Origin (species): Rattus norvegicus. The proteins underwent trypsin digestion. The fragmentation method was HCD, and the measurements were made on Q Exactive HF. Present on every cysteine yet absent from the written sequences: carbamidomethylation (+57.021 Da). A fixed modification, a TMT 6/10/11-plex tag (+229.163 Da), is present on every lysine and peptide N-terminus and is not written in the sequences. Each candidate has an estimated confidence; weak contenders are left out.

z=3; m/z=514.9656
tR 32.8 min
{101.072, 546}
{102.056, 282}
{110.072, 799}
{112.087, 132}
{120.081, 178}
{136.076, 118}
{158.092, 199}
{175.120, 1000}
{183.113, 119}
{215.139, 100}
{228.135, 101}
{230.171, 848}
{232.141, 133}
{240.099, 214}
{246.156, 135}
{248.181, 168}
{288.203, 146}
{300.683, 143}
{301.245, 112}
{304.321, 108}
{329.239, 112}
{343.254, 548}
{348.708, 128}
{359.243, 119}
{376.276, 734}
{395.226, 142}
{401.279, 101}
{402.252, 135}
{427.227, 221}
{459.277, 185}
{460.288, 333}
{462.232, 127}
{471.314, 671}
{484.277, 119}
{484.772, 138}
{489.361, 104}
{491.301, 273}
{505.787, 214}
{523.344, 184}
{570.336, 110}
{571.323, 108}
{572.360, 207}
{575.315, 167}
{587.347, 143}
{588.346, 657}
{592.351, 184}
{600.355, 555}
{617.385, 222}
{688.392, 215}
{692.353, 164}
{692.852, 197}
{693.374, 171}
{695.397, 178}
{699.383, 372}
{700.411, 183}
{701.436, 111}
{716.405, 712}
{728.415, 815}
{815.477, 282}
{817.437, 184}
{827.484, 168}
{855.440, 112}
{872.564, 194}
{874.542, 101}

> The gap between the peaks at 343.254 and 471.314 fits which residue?
Gap 128.060: glutamine (Q), residue mass 128.059.

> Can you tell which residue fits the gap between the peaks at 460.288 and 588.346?
It works out to 128.058, which fits glutamine (Q) (residue mass 128.059).

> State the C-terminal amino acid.
Arginine (R).

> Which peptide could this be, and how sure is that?
IQEQVQQTLAR
Chance of being right: 0.99

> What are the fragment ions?
175.120 [y1] | 230.171 [intact tag] | 728.415 [b4] | 716.405 [y6] | 471.314 [b2] | 588.346 [y5] | 600.355 [b3] | 343.254 [b1] | 101.072 [immonium Q] | 699.383 [y6-NH3] | 460.288 [y4] | 102.056 [immonium E] | 815.477 [y7] | 572.360 [a3] | 158.092 [y1-NH3] | 827.484 [b5] | 246.156 [y2] | 112.087 [immonium R-NH3] | 359.243 [y3] | 570.336 [y5-H2O] | 571.323 [y5-NH3] | 228.135 [QV internal] | 215.139 [TL internal]

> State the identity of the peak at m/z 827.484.
The ion observed at m/z 827.484 is b5. It represents the first 5 residues (IQEQV), charge 1+.

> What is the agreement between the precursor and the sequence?
m/z calculated: 514.9649. Resulting error: +1.4 ppm.